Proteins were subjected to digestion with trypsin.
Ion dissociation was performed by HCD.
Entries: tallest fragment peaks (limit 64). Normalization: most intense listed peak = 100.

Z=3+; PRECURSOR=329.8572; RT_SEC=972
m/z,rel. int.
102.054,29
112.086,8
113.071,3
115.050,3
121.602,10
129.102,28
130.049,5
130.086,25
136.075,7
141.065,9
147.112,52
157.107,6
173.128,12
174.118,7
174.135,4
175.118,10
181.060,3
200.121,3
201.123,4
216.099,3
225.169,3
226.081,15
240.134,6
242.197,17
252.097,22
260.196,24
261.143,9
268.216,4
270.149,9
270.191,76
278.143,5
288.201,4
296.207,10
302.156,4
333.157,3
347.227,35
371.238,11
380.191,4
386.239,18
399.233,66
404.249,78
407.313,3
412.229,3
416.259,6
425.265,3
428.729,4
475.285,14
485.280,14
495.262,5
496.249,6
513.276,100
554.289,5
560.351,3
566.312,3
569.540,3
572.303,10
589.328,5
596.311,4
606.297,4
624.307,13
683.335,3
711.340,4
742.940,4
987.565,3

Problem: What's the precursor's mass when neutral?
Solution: The m/z less the proton mass (1.00728), all multiplied by 3, is 986.550 Da.

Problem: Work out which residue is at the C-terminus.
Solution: Lysine [K].

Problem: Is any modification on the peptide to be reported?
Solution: No, nothing to report.

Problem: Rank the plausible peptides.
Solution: RLENAGSLK
Conf.: 0.99

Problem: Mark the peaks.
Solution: 147.112: y1, 260.196: y2, 347.227: y3, 174.118: y3^2, 404.249: y4, 475.285: y5, 589.328: y6, 270.191: b2, 399.233: b3, 200.121: b3^2, 513.276: b4, 129.102: y1-H2O, 130.086: y1-NH3, 386.239: y4-H2O, 572.303: y6-NH3, 495.262: b4-H2O, 496.249: b4-NH3, 624.307: b6-NH3, 711.340: b7-NH3, 242.197: a2, 371.238: a3, 485.280: a4, 173.128: SL-CO internal, 201.123: SL internal, 216.099: AGS internal, 102.054: imm(E), 112.086: imm(R-NH3)

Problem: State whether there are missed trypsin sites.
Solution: 1: after R1.

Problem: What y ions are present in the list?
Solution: y1, y2, y3, y4, y5 and y6.

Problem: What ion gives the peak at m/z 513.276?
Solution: Ion: b4. m/z: 513.276. Corresponds to the first 4 residues (RLEN), charge 1+.

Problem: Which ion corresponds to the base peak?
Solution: Assignment for m/z 513.276: b4, i.e. the first 4 residues (RLEN), charge 1+.